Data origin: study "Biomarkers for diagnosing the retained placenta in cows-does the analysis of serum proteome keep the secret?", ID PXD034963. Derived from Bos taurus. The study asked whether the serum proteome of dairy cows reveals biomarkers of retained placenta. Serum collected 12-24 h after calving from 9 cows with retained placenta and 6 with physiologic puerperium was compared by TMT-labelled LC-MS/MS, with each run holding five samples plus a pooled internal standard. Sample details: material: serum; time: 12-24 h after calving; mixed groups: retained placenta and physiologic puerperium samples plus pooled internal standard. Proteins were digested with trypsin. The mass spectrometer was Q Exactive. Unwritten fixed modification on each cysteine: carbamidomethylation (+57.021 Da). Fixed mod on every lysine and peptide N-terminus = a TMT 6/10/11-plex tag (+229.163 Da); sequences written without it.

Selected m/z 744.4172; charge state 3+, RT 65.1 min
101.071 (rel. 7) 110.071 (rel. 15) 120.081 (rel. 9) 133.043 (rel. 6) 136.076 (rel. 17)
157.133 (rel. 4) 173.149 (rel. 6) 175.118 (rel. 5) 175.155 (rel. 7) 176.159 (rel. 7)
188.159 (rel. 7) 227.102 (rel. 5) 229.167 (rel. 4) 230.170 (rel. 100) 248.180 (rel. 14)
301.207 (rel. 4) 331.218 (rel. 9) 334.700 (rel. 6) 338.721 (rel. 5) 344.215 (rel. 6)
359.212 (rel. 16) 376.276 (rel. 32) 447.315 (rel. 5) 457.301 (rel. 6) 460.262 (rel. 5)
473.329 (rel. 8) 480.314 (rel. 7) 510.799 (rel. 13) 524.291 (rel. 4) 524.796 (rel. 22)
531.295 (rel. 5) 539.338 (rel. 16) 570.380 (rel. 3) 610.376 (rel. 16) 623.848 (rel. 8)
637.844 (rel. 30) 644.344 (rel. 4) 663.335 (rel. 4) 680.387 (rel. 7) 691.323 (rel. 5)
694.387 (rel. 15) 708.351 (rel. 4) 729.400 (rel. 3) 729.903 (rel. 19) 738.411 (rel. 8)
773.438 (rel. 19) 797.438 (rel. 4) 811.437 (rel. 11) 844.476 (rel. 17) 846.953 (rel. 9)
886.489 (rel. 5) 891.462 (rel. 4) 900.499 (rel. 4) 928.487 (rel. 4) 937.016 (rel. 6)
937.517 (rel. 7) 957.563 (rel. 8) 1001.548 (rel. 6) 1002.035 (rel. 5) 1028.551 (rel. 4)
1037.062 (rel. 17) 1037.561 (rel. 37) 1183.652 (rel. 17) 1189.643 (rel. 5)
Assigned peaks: 376.28 (y1), 539.34 (y2), 610.38 (y3), 773.44 (y4), 844.48 (y5), 957.56 (y6), 1183.65 (y8), 886.49 (y11²⁺), 937.02 (y12²⁺), 359.21 (b1), 460.26 (b2), 531.30 (b3), 691.32 (b4), 524.80 (b5²⁺), 637.84 (b7²⁺), 694.39 (b8²⁺), 729.90 (b9²⁺), 811.44 (b10²⁺), 846.95 (b11²⁺), 928.49 (b12²⁺), 331.22 (a1), 663.34 (a4), 738.41 (parent-H2O³⁺), 227.10 (int PE), 133.04 (imm(C(cam))), 136.08 (imm(Y)), 230.17 (cleaved tag), 937.52 (y12²⁺+i)
Suggested sequence: ETACKPEIAYAYK
Reliability: 0.99
Mods: only the fixed ones
Chemical formula: C93[13C]12H166N19[15N]3O28S
Calculated monoisotopic mass: 2230.2276 Da
Precursor mass error: +1.0 ppm
Explained intensity: 62%
From protein: Complement component 5 (C5, A0A0F6QMJ3)
Residues whose order the peaks leave open: P6-E7